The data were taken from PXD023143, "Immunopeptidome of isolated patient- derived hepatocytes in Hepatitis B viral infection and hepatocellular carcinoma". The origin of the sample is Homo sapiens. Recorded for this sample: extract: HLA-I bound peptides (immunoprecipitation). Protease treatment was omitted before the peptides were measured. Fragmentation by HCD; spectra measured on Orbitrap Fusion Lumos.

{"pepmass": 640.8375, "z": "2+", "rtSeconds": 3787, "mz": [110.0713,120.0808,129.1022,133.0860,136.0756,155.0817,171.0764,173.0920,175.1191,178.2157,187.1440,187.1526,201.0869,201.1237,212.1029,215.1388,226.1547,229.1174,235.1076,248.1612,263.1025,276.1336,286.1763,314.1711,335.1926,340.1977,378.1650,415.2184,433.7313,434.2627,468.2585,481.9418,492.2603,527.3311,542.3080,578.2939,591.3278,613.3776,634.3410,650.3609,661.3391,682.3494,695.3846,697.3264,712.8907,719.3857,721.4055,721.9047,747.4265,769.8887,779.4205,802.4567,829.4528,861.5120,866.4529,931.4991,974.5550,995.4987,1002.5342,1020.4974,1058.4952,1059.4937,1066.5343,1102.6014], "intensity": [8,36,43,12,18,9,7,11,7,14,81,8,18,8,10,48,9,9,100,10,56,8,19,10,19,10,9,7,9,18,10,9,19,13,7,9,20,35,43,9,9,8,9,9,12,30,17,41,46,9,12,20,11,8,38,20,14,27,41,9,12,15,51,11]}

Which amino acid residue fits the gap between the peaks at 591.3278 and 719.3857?
A difference of 128.0579 is observed; it matches glutamine (Q), residue mass 128.0586.

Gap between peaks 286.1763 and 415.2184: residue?
The separation is 129.0421, consistent with glutamate (E) at residue mass 129.0426.

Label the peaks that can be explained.
120.0808 [immonium F], 175.1191 [y1], 187.1440 [a2], 215.1388 [b2], 286.1763 [b3], 314.1711 [int. LAE], 415.2184 [b4], 433.7313 [y7^2], 492.2603 [y4], 527.3311 [y5-CH4SO], 591.3278 [y5], 719.3857 [y6], 802.4567 [y7-CH4SO], 866.4529 [y7], 931.4991 [y8-CH4SO], 995.4987 [y8], 1002.5342 [y9-CH4SO], 1066.5343 [y9]

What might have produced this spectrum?
TLAEFQVIM[+15.9949]GR
Assignment confidence: 0.99
Other candidates: nothing close